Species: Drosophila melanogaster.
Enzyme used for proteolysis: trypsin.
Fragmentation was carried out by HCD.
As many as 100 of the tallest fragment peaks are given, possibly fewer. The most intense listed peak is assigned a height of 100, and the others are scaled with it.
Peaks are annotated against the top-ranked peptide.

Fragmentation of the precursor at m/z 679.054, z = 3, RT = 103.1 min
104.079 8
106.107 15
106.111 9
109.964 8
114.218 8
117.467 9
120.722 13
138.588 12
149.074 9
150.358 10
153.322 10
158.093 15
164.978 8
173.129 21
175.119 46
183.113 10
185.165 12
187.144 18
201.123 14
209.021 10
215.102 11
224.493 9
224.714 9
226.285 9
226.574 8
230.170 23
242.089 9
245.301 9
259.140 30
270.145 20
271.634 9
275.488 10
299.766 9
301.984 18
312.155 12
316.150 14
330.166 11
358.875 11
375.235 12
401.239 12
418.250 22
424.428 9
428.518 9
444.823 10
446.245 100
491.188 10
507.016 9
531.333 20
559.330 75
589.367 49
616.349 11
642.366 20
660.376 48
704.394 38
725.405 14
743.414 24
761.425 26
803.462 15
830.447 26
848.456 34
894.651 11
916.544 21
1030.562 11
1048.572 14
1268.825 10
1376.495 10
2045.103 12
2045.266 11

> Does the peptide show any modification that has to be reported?
Yes. Reportable: a TMT 6/10/11-plex tag on the N-terminus.

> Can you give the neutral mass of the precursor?
Result 2034.140 Da; calc: (m/z − 1.00728) × 3.

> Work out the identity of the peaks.
175.119,y1
138.588,y2^2
375.235,y3
589.367,y5
704.394,y6
803.462,y7
916.544,y8
446.245,b2
559.330,b3
660.376,b4
761.425,b5
848.456,b6
1048.572,b8
158.093,y1-NH3
259.140,y2-NH3
642.366,b4-H2O
743.414,b5-H2O
830.447,b6-H2O
1030.562,b8-H2O
418.250,a2
531.333,a3
173.129,internal-SL-CO
183.113,internal-SL-H2O
201.123,internal-SL
215.102,internal-VD
312.155,internal-DTI-H2O
316.150,internal-VDT
330.166,internal-DTI
230.170,whole tag

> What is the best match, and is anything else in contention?
1. [TMT6plex]-SEITTSLSALVDTIVTR: confident

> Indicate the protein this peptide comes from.
Homeobox protein prospero (pros, P29617), residues 1144 to 1160.

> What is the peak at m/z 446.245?
The signal at m/z 446.245 corresponds to b2, namely the first 2 residues (SE), charge 1+.